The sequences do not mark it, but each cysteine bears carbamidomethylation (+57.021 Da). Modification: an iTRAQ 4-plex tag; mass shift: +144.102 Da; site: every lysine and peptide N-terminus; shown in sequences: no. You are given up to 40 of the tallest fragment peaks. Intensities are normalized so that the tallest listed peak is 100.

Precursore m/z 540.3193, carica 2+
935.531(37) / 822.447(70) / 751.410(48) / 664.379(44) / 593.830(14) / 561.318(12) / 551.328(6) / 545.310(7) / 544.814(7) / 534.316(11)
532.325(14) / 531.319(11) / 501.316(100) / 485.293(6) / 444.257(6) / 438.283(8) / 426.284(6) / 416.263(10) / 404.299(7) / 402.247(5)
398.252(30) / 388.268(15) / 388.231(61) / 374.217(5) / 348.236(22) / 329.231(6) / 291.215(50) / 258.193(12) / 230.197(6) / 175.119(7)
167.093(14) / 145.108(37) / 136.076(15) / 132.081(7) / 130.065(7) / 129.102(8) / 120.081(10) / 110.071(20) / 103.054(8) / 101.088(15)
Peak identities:
291.215	y_1 +K
388.231	y_2 +D(-18.01)
501.316	y_3 +L
664.379	y_4 +Y
751.410	y_5 +S
822.447	y_6 +A
258.193	b_1 +L
329.231	b_2 +A
416.263	b_3 +S
398.252	b_3-H2O
561.318	b_4-H2O
230.197	a_1
388.268	a_3
531.319	parent-H2O^2
136.076	Y immonium
145.108	cleaved tag
First choice: LASYLD(-18.01)K
Posterior probability: 0.90
Also possible: none close
Mods: dehydration on D6
Molecular formula: C45[13C]6H82N10[15N]2O13
Error: -2.4 ppm
Bond coverage: 6 of 6
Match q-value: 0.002
Order not shown by the fragments: none

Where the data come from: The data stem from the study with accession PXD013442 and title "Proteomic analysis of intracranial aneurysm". Organism(s): Homo sapiens. Recorded for this sample: material: brain vessel tissue; groups in itraq mix: control and three intracranial aneurysm subgroups (pooled). Enzyme used for proteolysis: trypsin. MS2 spectra: HCD, acquired on LTQ Orbitrap.